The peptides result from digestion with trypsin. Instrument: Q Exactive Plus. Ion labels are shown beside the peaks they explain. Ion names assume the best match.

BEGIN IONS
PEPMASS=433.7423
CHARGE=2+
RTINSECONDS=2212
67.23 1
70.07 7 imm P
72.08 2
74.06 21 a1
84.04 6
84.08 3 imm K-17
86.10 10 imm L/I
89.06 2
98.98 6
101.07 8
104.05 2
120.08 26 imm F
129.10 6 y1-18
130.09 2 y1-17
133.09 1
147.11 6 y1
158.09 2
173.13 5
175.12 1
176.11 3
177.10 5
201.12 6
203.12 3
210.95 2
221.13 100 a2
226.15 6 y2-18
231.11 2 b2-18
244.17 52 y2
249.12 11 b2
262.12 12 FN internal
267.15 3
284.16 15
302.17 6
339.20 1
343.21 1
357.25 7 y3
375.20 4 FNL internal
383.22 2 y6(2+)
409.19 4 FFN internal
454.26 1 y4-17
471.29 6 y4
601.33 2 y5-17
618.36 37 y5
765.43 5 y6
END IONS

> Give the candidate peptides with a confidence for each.
TFFNLPK
Assignment confidence: 99%

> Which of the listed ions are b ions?
b2.